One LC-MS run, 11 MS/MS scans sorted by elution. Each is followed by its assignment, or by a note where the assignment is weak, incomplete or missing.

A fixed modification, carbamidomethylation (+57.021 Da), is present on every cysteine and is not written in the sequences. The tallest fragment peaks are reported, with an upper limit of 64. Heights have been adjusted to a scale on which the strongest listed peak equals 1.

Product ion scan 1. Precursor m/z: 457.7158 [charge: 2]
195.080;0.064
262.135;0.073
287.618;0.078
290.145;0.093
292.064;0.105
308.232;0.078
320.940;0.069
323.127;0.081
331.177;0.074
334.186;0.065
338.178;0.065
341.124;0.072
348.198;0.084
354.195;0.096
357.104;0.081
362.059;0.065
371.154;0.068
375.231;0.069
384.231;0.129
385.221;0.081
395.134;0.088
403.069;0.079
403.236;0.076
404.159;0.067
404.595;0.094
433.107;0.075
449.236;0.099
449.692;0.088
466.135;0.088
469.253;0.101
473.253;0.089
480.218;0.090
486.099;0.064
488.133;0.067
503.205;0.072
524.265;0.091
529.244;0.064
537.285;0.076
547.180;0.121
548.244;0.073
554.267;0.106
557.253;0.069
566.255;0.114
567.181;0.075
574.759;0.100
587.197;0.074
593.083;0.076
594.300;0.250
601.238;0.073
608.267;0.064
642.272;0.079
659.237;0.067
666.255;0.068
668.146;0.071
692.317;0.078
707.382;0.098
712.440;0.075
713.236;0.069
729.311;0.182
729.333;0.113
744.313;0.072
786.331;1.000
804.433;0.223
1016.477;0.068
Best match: KGYFEDR - moderate, 70%
Assigned peaks: y2 (290.145), b3-H2O (331.177), y4-H2O (548.244), y4 (566.255), b5-NH3 (608.267), y5 (729.311), y6 (786.331)

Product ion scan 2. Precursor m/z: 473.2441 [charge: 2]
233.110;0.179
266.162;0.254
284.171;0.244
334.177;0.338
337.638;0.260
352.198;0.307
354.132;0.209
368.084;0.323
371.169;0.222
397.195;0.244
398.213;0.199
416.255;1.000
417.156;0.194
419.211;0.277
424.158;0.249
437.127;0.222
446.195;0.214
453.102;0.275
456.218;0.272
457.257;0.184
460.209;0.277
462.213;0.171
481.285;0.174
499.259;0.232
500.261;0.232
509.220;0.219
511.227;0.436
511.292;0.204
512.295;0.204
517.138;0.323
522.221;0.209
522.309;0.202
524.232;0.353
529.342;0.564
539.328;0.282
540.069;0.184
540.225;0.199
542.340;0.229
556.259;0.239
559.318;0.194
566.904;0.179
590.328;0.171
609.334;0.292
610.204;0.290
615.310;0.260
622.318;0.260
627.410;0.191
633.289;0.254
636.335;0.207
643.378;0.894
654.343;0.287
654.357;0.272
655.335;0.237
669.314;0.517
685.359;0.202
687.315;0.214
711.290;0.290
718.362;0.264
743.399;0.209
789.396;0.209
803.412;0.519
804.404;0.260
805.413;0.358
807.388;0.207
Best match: AACNLLQR - moderate, 65%
Assigned peaks: y3 (416.255), b4 (417.156), y4 (529.342), y5 (643.378), y6 (803.412)

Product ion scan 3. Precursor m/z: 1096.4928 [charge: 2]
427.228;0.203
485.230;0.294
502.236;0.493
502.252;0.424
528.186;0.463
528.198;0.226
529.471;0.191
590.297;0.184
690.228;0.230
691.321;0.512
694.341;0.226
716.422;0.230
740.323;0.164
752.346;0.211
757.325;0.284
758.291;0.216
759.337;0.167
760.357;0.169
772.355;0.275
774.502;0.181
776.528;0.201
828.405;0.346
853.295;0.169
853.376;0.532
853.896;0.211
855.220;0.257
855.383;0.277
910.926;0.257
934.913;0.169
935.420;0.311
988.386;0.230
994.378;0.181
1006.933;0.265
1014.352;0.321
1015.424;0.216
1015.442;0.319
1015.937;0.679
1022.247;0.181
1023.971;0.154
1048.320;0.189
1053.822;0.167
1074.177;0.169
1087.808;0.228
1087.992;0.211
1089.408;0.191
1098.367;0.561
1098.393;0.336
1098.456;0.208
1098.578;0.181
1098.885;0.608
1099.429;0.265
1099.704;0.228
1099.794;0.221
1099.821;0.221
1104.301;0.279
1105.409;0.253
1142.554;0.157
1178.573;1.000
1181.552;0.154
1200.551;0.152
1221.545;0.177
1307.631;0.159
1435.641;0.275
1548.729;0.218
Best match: GQGEQGSIGGTNISSTSEPKEE - weak, 60%
Assigned peaks: y4-NH3 (485.230), y4 (502.252), b8-NH3 (740.323), b10-H2O (853.376), y18 2+ (910.926), precursor-NH3 2+ (1087.992), b13-H2O (1181.552), y14 (1435.641), y15 (1548.729)

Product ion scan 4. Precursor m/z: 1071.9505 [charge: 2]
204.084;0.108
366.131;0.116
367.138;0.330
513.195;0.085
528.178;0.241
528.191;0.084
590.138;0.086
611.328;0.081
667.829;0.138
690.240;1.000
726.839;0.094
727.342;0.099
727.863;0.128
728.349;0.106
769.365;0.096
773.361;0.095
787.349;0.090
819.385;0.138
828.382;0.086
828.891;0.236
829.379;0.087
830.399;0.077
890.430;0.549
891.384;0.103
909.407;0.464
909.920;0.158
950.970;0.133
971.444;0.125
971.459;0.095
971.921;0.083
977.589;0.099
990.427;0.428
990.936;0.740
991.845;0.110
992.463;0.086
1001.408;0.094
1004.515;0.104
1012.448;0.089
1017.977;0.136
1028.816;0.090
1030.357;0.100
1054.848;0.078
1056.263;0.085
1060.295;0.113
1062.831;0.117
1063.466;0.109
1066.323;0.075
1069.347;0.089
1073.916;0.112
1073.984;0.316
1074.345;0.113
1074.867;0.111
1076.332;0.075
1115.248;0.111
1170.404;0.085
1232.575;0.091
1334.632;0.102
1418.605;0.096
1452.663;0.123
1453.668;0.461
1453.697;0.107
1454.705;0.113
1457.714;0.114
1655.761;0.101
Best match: no peptide assigned

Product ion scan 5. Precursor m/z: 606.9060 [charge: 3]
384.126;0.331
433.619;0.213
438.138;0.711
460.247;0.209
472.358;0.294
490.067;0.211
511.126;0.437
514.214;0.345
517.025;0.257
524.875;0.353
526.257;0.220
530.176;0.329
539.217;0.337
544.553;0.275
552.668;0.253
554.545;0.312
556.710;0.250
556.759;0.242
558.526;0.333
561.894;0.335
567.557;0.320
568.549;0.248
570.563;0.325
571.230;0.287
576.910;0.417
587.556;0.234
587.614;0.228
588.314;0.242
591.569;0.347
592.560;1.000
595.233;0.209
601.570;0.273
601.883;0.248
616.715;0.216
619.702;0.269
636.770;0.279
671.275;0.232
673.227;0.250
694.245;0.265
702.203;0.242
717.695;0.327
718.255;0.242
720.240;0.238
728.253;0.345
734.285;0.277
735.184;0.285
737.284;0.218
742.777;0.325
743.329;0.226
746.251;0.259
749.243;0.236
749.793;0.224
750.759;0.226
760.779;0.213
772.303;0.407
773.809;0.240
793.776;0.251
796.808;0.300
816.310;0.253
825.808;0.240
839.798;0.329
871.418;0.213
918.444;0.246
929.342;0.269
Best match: unidentified

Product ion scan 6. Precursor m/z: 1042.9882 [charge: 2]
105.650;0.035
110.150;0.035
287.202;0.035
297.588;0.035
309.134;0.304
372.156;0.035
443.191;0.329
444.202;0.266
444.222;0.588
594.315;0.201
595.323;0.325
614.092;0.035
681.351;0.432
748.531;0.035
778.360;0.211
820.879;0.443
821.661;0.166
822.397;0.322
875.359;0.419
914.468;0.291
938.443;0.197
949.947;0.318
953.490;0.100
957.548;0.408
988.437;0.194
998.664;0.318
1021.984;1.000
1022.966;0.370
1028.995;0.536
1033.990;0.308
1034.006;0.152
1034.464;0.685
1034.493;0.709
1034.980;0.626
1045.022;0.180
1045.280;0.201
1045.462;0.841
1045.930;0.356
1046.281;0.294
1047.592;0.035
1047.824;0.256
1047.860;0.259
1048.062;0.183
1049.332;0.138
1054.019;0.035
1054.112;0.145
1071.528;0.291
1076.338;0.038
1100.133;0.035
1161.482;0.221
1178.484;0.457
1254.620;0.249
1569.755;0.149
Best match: none found

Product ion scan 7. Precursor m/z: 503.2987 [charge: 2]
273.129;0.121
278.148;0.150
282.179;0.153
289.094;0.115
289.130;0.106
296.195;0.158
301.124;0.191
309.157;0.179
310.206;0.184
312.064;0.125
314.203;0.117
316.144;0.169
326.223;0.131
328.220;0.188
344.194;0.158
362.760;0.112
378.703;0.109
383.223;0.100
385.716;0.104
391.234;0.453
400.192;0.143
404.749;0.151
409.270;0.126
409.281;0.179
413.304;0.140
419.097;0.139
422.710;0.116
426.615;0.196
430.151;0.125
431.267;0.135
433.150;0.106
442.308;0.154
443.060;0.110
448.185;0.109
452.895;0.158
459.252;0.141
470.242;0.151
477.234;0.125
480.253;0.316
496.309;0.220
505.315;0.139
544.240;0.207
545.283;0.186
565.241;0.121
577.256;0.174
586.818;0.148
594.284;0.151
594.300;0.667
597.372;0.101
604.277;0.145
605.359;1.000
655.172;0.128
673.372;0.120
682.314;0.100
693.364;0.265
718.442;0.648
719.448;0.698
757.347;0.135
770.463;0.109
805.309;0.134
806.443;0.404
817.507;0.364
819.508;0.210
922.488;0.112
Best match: TSVITILMK - moderate, 80%
Assigned peaks: y2 (278.148), VIT-H2O internal (296.195), ITI-H2O internal (310.206), VIT internal (314.203), ITI internal (328.220), b4-H2O (383.223), y3 (391.234), y5 (605.359), y6 (718.442), y7 (817.507)

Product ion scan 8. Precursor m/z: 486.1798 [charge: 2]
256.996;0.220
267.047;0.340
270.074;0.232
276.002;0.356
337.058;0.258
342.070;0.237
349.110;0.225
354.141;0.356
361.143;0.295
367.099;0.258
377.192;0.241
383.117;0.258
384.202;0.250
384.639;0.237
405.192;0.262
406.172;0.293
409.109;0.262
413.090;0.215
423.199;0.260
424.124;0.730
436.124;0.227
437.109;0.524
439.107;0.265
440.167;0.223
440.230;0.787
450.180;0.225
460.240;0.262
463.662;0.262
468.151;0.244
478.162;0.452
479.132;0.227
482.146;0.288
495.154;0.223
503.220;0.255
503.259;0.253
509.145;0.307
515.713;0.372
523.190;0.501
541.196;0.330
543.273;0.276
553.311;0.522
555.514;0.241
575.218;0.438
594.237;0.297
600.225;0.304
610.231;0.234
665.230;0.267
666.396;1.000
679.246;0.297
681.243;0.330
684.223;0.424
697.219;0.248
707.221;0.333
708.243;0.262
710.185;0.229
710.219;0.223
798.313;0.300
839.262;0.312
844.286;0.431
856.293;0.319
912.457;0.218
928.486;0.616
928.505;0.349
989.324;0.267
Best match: unassigned

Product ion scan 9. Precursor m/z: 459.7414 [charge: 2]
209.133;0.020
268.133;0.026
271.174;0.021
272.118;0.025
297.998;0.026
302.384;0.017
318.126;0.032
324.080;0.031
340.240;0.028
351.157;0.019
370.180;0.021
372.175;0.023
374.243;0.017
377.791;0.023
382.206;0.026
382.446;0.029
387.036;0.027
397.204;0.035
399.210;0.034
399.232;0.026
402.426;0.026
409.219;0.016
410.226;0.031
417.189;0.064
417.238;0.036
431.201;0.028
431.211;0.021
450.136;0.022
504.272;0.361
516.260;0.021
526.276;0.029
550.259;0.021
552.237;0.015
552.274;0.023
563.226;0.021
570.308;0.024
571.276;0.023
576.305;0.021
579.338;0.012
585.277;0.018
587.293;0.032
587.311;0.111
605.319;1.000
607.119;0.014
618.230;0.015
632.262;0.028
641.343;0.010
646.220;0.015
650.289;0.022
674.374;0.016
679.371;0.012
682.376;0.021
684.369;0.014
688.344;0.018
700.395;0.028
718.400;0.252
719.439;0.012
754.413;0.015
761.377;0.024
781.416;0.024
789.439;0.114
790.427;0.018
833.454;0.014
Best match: EAITSELR - strong, 95%
Elemental formula: C38H67N11O15
Theoretical neutral mass: 917.4818 Da
Bonds covered: 5 of 7
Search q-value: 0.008
Stretches of unproven order: E6-R8
Assigned peaks: y2-NH3 (271.174), TSE internal (318.126), b4-H2O (397.204), y3-H2O (399.232), y3 (417.238), ITSE internal (431.211), y4 (504.272), y5-H2O (587.311), y5 (605.319), y6-H2O (700.395), y6 (718.400), y7 (789.439)

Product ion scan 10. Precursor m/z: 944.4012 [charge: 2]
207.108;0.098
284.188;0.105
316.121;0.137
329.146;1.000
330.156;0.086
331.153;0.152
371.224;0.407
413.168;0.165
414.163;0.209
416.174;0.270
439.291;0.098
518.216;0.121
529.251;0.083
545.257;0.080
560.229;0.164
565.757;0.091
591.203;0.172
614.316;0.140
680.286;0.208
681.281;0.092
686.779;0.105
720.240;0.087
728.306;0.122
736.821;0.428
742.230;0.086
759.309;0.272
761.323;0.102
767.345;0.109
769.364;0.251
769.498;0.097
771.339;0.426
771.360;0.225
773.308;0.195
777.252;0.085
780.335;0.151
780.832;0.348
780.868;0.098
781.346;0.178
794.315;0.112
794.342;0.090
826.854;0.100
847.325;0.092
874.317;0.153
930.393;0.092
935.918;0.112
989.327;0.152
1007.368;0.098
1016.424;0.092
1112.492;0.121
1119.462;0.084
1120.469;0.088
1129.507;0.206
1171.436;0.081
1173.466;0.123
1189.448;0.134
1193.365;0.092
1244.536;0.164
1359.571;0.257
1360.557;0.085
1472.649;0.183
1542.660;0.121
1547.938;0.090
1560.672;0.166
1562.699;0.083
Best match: no peptide assigned

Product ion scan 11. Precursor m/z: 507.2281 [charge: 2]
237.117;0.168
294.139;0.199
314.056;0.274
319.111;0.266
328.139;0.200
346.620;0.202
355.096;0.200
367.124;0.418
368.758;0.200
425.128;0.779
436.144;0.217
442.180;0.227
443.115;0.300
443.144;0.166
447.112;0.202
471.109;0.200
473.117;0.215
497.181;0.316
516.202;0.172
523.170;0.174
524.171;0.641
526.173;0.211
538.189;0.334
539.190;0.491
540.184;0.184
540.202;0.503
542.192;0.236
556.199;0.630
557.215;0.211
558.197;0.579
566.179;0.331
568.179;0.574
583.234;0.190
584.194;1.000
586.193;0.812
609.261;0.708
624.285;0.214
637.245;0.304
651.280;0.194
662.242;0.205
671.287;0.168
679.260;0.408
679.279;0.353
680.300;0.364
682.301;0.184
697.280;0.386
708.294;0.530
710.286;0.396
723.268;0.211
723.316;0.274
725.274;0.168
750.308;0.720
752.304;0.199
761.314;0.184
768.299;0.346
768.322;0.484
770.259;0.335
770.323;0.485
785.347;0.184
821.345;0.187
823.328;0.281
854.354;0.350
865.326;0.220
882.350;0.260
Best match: none found

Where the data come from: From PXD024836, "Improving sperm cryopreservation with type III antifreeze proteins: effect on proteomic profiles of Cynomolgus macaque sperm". Recorded for this sample: organism: Macaca fascicularis; material: sperm. Protease used: trypsin. The mass spectrometer used for acquisition was timsTOF Pro.